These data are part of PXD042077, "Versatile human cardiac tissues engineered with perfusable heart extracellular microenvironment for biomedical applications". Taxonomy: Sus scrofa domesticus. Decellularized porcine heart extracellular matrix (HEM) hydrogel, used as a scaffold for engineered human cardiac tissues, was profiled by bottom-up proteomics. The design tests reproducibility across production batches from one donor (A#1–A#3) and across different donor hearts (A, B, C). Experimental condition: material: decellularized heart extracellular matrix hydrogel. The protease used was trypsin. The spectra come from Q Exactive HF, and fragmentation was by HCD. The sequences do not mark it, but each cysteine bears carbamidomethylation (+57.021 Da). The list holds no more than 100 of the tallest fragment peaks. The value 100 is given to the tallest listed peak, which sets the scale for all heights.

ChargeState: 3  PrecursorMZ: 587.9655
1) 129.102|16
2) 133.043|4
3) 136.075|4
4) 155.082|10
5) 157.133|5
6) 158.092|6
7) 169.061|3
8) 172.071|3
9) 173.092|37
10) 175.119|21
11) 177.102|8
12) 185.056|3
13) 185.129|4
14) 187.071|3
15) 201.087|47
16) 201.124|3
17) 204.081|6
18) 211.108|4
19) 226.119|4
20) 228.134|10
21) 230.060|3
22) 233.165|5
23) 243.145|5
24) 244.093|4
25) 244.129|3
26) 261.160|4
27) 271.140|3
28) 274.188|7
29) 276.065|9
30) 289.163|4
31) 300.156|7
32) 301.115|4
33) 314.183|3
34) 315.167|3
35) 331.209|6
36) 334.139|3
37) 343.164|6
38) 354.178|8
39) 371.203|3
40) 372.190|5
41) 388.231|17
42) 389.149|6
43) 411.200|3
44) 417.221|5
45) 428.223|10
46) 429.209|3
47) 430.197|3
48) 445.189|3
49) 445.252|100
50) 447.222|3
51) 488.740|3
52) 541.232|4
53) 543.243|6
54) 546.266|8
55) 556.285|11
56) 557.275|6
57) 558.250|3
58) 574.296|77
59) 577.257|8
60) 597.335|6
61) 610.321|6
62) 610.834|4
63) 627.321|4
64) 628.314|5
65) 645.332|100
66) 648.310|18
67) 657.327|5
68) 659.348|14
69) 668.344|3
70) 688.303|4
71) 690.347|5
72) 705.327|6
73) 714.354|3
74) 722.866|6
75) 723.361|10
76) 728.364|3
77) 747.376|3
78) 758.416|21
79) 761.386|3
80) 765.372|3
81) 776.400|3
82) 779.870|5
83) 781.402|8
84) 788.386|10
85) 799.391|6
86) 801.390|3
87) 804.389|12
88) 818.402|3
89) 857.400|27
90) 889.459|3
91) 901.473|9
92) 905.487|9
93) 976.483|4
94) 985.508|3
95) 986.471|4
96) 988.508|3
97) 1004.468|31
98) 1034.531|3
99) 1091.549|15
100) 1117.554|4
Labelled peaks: 175.119 -> y_1; 274.188 -> y_2; 331.209 -> y_3; 388.231 -> y_4; 445.252 -> y_5; 574.296 -> y_6; 645.332 -> y_7; 758.416 -> y_8; 905.487 -> y_9; 1034.531 -> y_10; 1091.549 -> y_11; 610.321 -> y_12(2+); 781.402 -> y_15(2+); 201.087 -> b_2; 300.156 -> b_3; 543.243 -> b_5; 728.364 -> b_7; 857.400 -> b_8; 1004.468 -> b_9; 1117.554 -> b_10; 158.092 -> y_1-NH3; 314.183 -> y_3-NH3; 371.203 -> y_4-NH3; 428.223 -> y_5-NH3; 556.285 -> y_6-H2O; 627.321 -> y_7-H2O; 722.866 -> y_14-H2O(2+); 723.361 -> y_14-NH3(2+); 173.092 -> a_2; 157.133 -> internal LA-CO; 169.061 -> internal GE-H2O; 172.071 -> internal GGG; 185.129 -> internal LA; 187.071 -> internal GE; 228.134 -> internal VQ; 233.165 -> internal FL-CO; 244.093 -> internal QD; 244.129 -> internal DK; 261.160 -> internal FL; 271.140 -> internal GGGV; 301.115 -> internal EGGG; 315.167 -> internal KGE; 334.139 -> internal GEF; 343.164 -> internal VQD; 372.190 -> internal QDK; 429.209 -> internal QDKG; 430.197 -> internal DKGE; 447.222 -> internal GEFL
Peptide candidates:
* AEVQDKGEFLAEGGGVR [firm]
Modifications: none
Formula: C75H120N22O27
Precursor mass error: +3.0 ppm
Backbone bonds with an ion: 14 of 16
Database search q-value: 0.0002
Measured neutral mass: 1760.875 Da
Order not shown by the fragments: A1-E2, Q4-D5